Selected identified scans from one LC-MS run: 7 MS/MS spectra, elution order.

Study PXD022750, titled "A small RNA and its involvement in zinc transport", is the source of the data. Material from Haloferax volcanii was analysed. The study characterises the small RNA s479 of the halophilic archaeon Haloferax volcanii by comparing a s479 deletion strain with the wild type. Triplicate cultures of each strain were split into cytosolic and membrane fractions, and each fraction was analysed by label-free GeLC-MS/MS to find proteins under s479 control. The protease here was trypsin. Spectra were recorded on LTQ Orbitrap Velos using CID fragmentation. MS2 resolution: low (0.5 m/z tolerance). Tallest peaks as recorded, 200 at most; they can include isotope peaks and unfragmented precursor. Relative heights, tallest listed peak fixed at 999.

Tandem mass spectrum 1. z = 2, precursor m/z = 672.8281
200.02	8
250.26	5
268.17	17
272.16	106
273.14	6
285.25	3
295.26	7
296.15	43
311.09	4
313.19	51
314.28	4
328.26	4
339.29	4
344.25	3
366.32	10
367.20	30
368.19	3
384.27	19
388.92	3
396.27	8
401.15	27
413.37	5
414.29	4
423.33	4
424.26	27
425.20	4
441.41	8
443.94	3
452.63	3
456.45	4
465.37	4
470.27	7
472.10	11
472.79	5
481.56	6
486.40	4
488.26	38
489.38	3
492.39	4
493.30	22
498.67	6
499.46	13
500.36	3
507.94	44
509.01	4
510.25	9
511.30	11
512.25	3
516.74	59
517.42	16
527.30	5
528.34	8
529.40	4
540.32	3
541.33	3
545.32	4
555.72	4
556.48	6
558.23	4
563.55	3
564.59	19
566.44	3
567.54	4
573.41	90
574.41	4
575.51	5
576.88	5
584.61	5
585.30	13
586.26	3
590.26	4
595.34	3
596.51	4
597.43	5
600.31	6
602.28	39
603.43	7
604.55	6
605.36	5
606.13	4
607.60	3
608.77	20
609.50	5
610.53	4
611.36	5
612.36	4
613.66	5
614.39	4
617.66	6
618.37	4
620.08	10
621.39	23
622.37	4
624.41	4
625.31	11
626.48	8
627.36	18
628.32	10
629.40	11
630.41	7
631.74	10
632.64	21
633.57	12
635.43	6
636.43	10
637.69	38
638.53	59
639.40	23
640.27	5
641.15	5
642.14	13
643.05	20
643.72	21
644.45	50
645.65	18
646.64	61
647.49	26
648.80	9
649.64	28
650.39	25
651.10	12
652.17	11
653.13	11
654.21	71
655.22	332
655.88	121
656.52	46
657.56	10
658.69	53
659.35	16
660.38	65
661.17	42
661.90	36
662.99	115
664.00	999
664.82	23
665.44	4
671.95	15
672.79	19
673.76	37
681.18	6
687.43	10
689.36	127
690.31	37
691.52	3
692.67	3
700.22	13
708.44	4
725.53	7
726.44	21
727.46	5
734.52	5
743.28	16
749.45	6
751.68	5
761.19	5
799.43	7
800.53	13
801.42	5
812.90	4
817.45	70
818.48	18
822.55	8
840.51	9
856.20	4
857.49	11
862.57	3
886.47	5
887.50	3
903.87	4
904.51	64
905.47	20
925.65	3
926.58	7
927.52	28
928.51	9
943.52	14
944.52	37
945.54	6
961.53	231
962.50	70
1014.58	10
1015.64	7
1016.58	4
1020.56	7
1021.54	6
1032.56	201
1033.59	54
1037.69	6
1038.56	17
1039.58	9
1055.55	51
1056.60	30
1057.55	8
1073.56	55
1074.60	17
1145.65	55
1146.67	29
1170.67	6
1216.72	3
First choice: QAIAGSQSNSEPR
Conf.: almost certain, 99%
Monoisotopic mass: 1343.6430 Da
Bond coverage: 10 of 12
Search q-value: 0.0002
Protein: DUF4013 domain-containing protein (JK351_16215, A0A8T5CSR8)
Species: Haloferax volcanii
Measured neutral mass: 1343.642 Da
Identified fragments:
272.16: y2
296.15: b3-NH3
313.19: b3
367.20: b4-NH3
368.19: b4-NH3 isotope
401.15: y3
424.26: b5-NH3
425.20: b5-NH3 isotope
488.26: y4
489.38: y4 isotope
573.41: y11++
602.28: y5
603.43: y5 isotope
638.53: b7-H2O
656.52: b7
657.56: b7 isotope
664.00: precursor-H2O++
689.36: y6
690.31: y6 isotope
726.44: b8-NH3
727.46: b8-NH3 isotope
817.45: y7
818.48: y7 isotope
904.51: y8
905.47: y8 isotope
927.52: b10-NH3
928.51: b10-NH3 isotope
961.53: y9
962.50: y9 isotope
1032.56: y10
1033.59: y10 isotope
1055.55: b11-H2O
1073.56: b11
1074.60: b11 isotope
1145.65: y11
1146.67: y11 isotope

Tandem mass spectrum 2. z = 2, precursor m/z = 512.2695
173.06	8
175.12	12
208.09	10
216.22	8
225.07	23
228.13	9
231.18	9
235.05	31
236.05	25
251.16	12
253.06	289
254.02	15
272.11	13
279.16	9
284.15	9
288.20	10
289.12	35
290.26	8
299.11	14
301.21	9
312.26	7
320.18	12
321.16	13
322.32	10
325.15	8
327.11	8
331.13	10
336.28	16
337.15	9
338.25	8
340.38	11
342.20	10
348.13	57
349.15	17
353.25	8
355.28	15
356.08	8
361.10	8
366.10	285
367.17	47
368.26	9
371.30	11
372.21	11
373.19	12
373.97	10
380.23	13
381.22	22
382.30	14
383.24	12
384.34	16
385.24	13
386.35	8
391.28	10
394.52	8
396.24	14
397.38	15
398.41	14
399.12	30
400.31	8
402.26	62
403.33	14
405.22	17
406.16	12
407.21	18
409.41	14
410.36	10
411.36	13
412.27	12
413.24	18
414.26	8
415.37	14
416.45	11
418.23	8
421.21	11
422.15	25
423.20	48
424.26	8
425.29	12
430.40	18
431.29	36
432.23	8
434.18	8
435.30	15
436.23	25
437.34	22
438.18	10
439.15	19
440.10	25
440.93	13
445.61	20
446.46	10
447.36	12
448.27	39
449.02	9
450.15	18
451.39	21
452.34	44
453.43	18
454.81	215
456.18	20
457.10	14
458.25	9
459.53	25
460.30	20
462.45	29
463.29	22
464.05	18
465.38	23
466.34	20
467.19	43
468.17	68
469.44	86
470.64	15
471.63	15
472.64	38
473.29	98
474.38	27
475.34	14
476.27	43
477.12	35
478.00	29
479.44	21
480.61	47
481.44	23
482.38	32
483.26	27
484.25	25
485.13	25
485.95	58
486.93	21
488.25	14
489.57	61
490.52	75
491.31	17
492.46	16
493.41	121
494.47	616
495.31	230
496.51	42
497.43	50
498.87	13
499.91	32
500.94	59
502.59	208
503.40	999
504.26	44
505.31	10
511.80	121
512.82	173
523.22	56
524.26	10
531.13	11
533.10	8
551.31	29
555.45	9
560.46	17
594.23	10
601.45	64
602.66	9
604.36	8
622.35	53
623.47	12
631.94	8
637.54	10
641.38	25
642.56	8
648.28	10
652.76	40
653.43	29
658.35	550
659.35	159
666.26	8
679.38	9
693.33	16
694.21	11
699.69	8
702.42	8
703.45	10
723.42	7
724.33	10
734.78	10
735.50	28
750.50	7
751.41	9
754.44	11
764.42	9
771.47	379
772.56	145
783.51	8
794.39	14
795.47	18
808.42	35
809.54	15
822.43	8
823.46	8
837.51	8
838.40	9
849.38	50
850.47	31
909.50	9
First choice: DHLGQAINR
Conf.: almost certain, 99%
Monoisotopic mass: 1022.5257 Da
Bond coverage: 8 of 8
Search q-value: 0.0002
Measured neutral mass: 1022.524 Da
Identified fragments:
225.07: a2
235.05: b2-H2O
253.06: b2
289.12: y2
348.13: b3-H2O
366.10: b3
367.17: b3 isotope
402.26: y3
403.33: y3 isotope
423.20: b4
424.26: b4 isotope
454.81: y8++
473.29: y4
474.38: y4 isotope
503.40: precursor-H2O++
551.31: b5
622.35: b6
623.47: b6 isotope
641.38: y6-NH3
642.56: y6-NH3 isotope
658.35: y6
659.35: y6 isotope
735.50: b7
771.47: y7
772.56: y7 isotope
849.38: b8
850.47: b8 isotope

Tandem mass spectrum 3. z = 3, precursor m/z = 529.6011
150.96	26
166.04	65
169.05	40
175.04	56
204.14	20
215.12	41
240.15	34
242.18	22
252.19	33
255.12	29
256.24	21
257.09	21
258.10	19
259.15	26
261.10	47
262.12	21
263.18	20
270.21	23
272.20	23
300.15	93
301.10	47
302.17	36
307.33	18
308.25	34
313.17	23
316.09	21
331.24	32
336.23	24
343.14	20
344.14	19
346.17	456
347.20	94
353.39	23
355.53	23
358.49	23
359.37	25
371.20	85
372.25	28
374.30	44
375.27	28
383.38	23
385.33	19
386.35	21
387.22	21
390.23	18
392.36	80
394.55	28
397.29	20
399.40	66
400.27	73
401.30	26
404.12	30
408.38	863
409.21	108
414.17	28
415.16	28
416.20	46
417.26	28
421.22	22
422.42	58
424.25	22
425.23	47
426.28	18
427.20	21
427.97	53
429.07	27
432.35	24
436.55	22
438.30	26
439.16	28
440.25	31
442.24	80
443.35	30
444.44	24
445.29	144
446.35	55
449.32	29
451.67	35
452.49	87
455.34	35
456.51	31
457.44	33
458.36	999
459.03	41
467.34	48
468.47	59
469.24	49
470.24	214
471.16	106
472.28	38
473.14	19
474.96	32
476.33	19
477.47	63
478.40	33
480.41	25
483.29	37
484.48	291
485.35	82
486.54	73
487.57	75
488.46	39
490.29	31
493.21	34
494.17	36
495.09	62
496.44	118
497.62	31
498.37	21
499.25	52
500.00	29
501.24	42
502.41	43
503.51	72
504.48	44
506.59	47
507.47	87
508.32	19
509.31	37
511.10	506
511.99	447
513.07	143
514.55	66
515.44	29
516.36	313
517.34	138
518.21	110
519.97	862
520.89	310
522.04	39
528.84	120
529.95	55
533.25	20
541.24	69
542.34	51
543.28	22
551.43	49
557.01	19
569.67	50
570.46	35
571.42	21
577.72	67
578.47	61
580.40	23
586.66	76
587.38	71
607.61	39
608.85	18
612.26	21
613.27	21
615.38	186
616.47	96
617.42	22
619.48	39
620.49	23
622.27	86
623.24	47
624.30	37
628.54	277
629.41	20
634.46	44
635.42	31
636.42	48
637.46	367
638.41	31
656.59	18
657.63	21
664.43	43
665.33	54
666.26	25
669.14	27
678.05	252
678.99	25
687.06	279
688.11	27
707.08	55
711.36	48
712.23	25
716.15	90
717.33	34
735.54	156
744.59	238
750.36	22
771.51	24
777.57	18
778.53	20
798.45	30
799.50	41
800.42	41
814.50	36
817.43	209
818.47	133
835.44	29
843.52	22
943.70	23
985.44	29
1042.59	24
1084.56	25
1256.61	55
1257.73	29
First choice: VDVTAERPSEGDRR
Conf.: almost certain, 99%
Monoisotopic mass: 1585.7808 Da
Bond coverage: 7 of 13
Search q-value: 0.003
Measured neutral mass: 1585.781 Da
Identified fragments:
175.04: y1
215.12: b2
331.24: y2
408.38: y7++
458.36: y12+++
615.38: b6
616.47: b6 isotope
628.54: y11-H2O++ or b12++
637.46: y11++
678.05: y12-H2O++
687.06: y12++
735.54: y13-H2O++
744.59: y13++

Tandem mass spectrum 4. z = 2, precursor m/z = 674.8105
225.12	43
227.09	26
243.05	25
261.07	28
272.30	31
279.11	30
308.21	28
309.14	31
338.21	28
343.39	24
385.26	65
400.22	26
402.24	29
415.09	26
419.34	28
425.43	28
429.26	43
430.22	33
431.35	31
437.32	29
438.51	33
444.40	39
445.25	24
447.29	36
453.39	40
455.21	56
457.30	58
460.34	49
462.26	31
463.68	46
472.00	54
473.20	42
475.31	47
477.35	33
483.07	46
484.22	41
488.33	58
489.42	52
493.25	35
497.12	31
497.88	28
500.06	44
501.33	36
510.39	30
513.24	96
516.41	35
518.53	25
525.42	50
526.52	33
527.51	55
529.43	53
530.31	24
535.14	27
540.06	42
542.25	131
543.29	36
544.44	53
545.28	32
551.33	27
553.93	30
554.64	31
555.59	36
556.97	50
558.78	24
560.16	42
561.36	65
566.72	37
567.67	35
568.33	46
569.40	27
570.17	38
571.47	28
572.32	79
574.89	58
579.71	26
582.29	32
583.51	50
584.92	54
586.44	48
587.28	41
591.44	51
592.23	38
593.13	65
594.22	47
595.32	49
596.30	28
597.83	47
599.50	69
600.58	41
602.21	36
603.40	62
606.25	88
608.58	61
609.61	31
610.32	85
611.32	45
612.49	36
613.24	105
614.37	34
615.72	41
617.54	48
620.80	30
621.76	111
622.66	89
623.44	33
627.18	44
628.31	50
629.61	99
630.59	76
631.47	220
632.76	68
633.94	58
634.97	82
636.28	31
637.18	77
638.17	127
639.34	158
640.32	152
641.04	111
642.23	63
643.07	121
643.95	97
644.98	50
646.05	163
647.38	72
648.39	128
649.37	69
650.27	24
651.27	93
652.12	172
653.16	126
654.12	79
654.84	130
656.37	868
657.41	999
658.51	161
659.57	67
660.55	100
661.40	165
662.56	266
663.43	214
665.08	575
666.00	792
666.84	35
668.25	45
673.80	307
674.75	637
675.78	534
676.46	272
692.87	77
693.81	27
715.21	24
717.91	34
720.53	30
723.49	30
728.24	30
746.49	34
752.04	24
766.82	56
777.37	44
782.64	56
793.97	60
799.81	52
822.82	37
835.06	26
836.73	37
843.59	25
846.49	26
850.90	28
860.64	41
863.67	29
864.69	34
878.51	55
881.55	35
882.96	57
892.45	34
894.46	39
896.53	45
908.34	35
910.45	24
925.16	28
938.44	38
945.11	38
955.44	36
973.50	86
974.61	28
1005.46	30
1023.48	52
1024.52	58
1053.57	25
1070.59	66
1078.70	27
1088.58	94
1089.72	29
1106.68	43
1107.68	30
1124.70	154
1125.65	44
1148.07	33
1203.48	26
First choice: SHTEQYNLDNK
Conf.: almost certain, 99%
Monoisotopic mass: 1347.6055 Da
Bond coverage: 6 of 10
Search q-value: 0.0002
Protein: Cytochrome bc complex cytochrome b subunit (FQA18_17555, A0A558G1D6)
Species: Haloferax volcanii
Measured neutral mass: 1347.606 Da
Identified fragments:
225.12: b2
261.07: y2
455.21: b4
631.47: y10++
666.00: precursor-H2O++
894.46: y7
973.50: b8
974.61: b8 isotope
1023.48: y8
1088.58: b9
1089.72: b9 isotope
1124.70: y9
1125.65: y9 isotope

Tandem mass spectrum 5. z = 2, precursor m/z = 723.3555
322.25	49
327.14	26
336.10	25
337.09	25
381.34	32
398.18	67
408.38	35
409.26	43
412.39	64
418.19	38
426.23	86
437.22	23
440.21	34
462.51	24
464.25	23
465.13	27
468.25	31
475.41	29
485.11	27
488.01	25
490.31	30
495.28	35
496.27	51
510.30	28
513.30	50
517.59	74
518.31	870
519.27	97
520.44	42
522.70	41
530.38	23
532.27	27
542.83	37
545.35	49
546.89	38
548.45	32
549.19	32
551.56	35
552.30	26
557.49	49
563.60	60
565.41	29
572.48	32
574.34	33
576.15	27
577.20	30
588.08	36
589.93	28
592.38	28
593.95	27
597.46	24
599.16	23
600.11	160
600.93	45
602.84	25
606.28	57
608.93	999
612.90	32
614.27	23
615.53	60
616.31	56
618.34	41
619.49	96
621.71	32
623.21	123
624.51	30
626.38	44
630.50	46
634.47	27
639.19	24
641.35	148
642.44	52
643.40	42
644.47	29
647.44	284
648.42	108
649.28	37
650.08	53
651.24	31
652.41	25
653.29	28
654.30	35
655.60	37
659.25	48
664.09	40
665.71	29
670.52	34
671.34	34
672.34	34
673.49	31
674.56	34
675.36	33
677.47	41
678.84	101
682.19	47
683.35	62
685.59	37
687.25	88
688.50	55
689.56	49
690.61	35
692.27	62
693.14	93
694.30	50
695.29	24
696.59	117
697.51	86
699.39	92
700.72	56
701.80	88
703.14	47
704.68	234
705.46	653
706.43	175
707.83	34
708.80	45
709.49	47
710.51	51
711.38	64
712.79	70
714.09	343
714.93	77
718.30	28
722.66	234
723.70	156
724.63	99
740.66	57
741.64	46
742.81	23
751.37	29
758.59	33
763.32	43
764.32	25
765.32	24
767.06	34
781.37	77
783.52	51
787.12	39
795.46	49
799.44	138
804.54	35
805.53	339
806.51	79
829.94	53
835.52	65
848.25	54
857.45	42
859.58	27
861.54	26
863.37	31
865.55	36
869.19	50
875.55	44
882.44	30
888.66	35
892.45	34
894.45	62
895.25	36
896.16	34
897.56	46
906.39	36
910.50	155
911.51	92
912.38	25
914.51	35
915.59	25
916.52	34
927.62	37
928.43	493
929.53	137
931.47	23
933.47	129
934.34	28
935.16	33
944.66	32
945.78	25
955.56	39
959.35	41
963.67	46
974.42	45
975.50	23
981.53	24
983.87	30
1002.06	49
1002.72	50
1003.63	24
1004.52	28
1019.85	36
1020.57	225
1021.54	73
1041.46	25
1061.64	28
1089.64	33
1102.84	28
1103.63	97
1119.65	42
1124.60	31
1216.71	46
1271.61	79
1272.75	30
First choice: DNPVSQSAEPVFR
Conf.: almost certain, 99%
Monoisotopic mass: 1444.6947 Da
Bond coverage: 9 of 12
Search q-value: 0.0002
Protein: NADH-quinone oxidoreductase subunit C/D (nuoCD, D4GVF7)
Species: Haloferax volcanii
Measured neutral mass: 1444.696 Da
Identified fragments:
322.25: y2
327.14: b3
409.26: b4-NH3
426.23: b4
495.28: b5-H2O
496.27: b5-NH3
513.30: b5
518.31: y4
519.27: y4 isotope
600.11: y11-H2O++
608.93: y11++
641.35: b6
642.44: b6 isotope
647.44: y5
648.42: y5 isotope
711.38: b7-NH3
714.09: precursor-H2O++
781.37: b8-H2O
799.44: b8
805.53: y7
806.51: y7 isotope
910.50: b9-H2O
911.51: b9-H2O isotope
928.43: b9
929.53: b9 isotope
933.47: y8
934.34: y8 isotope
1020.57: y9
1021.54: y9 isotope
1119.65: y10
1124.60: b11
1216.71: y11
1271.61: b12
1272.75: b12 isotope

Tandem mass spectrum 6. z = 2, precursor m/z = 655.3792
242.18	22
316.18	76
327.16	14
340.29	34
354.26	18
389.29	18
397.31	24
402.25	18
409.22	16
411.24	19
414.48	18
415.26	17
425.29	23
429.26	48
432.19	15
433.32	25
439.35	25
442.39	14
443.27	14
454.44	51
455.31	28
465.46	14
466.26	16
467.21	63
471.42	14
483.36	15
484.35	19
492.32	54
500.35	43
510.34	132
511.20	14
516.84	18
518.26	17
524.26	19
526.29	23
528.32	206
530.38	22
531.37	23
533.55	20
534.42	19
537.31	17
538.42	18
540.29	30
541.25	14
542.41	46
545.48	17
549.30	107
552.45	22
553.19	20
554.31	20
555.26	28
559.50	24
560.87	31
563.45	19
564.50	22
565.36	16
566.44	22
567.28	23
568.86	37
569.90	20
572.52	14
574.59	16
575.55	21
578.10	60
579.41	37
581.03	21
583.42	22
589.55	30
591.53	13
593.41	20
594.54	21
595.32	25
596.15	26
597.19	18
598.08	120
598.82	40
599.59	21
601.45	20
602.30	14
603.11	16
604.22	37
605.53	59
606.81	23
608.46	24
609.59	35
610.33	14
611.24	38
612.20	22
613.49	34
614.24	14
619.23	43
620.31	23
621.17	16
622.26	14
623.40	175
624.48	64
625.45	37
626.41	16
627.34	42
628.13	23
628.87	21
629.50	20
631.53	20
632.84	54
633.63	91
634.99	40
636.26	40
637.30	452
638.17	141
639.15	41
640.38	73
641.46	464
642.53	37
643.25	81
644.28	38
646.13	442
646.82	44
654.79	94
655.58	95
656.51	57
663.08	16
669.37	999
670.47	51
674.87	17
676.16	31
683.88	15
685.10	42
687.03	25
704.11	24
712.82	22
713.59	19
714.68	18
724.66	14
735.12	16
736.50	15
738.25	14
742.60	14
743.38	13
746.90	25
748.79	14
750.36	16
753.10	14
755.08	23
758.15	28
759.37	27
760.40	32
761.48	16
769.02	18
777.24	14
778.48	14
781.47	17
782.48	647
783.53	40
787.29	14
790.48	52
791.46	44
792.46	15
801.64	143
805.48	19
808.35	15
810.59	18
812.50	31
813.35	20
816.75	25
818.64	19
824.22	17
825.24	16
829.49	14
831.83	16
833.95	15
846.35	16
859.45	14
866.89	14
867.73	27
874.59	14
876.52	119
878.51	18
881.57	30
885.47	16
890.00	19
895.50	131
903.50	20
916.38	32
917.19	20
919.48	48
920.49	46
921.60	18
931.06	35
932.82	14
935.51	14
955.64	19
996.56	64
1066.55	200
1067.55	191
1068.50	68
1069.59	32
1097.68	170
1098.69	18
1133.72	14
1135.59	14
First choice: LVTTLIPFSYR
Conf.: almost certain, 99%
Monoisotopic mass: 1308.7442 Da
Bond coverage: 6 of 10
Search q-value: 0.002
Measured neutral mass: 1308.744 Da
Identified fragments:
397.31: b4-H2O
425.29: y3
510.34: b5-H2O
511.20: b5-H2O isotope
528.32: b5
549.30: y9++
555.26: y4-NH3
623.40: b6-H2O
624.48: b6-H2O isotope
641.46: b6
642.53: b6 isotope
646.13: precursor-H2O++
669.37: y5
670.47: y5 isotope
782.48: y6
783.53: y6 isotope
895.50: y7
996.56: y8
1097.68: y9
1098.69: y9 isotope

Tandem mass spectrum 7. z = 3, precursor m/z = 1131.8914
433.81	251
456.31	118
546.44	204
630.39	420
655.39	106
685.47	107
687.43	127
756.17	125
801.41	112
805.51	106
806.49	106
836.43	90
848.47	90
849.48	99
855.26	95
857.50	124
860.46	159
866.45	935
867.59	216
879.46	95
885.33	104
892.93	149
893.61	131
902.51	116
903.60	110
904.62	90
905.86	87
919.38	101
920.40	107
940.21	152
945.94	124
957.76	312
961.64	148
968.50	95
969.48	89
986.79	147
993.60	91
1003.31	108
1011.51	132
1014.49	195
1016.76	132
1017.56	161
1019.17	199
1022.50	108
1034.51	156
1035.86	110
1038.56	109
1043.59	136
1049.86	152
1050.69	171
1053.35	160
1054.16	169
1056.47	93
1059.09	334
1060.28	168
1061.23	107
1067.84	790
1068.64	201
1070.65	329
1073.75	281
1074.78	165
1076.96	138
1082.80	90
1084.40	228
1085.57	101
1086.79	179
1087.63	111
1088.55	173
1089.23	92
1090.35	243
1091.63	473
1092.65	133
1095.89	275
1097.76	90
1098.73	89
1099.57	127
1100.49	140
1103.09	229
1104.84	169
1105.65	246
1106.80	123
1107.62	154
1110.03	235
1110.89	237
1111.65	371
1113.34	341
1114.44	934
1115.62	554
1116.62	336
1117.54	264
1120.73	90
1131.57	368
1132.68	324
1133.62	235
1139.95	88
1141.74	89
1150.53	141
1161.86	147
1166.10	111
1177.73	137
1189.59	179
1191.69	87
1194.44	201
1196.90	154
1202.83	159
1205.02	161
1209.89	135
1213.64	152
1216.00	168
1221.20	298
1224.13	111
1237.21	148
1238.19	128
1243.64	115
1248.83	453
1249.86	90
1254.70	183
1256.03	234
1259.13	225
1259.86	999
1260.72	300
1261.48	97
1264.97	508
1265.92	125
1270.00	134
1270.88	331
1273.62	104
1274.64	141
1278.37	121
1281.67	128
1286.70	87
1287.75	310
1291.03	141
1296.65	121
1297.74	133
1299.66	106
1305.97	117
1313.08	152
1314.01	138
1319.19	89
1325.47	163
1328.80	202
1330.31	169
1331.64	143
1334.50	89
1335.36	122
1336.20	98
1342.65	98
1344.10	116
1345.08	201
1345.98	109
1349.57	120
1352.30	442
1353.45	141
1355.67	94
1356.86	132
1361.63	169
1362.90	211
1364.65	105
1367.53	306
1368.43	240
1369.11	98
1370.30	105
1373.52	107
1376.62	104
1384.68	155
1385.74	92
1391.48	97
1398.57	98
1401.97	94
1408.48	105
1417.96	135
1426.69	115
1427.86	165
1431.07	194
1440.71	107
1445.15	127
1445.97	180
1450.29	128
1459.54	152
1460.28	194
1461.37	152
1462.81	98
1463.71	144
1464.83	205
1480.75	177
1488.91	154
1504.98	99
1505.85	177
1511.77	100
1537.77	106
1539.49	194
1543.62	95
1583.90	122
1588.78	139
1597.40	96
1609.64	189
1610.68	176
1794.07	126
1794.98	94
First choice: SDNTSWYDGDILLEALNNLPAPQPPTDAPLR
Conf.: highly likely, 90%
Monoisotopic mass: 3392.6525 Da
Bond coverage: 14 of 30
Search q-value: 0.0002
Measured neutral mass: 3392.652 Da
Identified fragments:
456.31: y4
630.39: y12++
857.50: y16++
866.45: y8
867.59: y8 isotope
957.76: y18++
1011.51: b18++
1059.09: b19-H2O++
1067.84: b19++
1070.65: y20++
1091.63: y10
1092.65: y10 isotope
1259.86: y12
1260.72: y12 isotope
1264.97: b23++
1270.88: y24++
1352.30: y25++
1367.53: b12
1368.43: b12 isotope
1480.75: b13
1488.91: y27++
1539.49: y28++
1609.64: b14
1610.68: b14 isotope